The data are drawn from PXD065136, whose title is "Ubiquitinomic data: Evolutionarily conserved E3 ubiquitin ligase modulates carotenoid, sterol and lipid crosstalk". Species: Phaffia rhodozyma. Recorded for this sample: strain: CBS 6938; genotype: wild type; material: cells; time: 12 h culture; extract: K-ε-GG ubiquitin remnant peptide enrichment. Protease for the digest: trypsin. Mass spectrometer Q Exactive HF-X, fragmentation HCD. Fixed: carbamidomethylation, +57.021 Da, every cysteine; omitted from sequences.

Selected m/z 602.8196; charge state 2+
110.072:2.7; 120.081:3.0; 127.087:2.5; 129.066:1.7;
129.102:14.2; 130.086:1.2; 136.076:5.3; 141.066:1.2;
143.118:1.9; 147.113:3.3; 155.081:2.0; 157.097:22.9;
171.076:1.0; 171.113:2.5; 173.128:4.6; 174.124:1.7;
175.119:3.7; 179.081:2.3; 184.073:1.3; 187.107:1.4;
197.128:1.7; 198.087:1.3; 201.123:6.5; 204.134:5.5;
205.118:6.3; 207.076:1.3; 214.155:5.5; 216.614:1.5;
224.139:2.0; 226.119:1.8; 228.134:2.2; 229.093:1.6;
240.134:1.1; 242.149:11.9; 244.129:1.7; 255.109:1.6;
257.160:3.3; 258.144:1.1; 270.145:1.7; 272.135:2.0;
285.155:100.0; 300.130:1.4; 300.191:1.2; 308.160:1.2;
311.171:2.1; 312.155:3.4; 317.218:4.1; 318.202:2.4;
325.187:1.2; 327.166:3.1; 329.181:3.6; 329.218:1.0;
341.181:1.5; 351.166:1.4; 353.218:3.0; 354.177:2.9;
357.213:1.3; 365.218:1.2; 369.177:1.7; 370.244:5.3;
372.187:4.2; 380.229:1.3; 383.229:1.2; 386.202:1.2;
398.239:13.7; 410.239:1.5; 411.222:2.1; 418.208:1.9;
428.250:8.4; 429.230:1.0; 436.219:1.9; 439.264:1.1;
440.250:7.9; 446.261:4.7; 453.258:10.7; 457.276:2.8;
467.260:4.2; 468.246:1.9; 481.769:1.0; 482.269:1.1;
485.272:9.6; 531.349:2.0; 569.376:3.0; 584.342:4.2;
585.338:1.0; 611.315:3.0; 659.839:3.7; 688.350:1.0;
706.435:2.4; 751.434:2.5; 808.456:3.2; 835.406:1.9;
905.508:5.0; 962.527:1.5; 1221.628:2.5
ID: AGGGGPGGYTILGK - 0.90
Formula: C53H85N15O17
Monoisotopic mass: 1203.6248 Da
Intensity explained: 17%
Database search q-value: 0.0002
Protein match: Uncharacterized protein (A0A0F7SNV9)
Position in protein: 2-15
Protein's organism: Phaffia rhodozyma
Precursor neutral mass: 1203.625 Da
Fragment annotation: {"147.113": "y_1", "204.134": "y_2", "317.218": "y_3", "531.349": "y_5", "751.434": "y_7", "808.456": "y_8", "905.508": "y_9", "453.258": "y_9^2", "962.527": "y_10", "481.769": "y_10^2", "129.066": "b_2", "300.130": "b_5", "129.102": "y_1-H2O", "130.086": "y_1-NH3", "187.107": "y_2-NH3", "300.191": "y_3-NH3", "272.135": "a_5", "136.076": "imm(Y)", "482.269": "y_10^2+i"}